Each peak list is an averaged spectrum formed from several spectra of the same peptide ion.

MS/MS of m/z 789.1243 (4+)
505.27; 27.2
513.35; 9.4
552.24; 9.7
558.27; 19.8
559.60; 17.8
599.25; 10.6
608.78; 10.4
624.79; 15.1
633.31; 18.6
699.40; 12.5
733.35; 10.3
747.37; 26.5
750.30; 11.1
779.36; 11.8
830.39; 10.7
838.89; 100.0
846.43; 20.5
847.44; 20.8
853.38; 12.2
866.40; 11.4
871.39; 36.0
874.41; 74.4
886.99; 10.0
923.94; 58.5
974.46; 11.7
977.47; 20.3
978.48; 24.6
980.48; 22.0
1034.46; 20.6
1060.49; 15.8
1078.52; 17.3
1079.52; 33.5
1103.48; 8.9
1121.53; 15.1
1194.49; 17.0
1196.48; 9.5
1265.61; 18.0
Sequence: VIETDPSEYC(+57.02)IVAPDTEIFC(+57.02)DGEPIKR 90%
Modifications: carbamidomethylation on C10 and carbamidomethylation on C20
Molecular formula: C137H213N33O48S2
Monoisotopic mass: 3152.4682 Da
Bond coverage: 11 of 26
Residues whose order the peaks leave open: V1-D5, P6-E8, P14-I18, C20-D21, G22-E23, P24-R27
Peaks accounted for: 513.35: y4, 558.27: b5, 559.60: y14+++, 699.40: y6, 750.30: int(PSEYC(+57.02)I), 830.39: y14-NH3++, 838.89: y14++, 853.38: b8-H2O, 871.39: b8, 874.41: y15++, 923.94: y16++, 974.46: y8, 980.48: y17++, 1034.46: b9, 1060.49: y18++, 1121.53: y9, 1194.49: b10

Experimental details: This sample is of Zea mays origin. Method used for fragmentation: CID.